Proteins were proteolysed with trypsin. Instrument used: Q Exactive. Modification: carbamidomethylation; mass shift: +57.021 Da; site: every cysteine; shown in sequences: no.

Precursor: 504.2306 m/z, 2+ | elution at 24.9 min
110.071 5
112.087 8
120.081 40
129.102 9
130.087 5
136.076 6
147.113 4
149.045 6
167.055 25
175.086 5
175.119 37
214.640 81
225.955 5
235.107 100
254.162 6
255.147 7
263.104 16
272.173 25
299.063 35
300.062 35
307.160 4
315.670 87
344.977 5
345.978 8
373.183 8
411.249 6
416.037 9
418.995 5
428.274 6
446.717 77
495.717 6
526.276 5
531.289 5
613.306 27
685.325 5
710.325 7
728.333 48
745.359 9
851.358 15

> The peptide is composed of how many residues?
A total of 8 residues.

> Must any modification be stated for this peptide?
No, none.

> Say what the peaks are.
175.12 [y1], 272.17 [y2], 428.27 [y3], 315.67 [y5(2+)], 745.36 [y6], 373.18 [y6(2+)], 446.72 [y7(2+)], 263.10 [b2], 254.16 [y2-H2O], 255.15 [y2-NH3], 411.25 [y3-NH3], 526.28 [y4-NH3], 613.31 [y5-NH3], 728.33 [y6-NH3], 235.11 [a2], 495.72 [parent-NH3(2+)], 112.09 [R-NH3 immonium], 120.08 [F immonium]

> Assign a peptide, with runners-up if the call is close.
DFDSDRPR, 99%

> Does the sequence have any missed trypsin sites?
There are none.

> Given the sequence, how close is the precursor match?
Theoretical m/z = 504.2307, thus error = -0.2 ppm.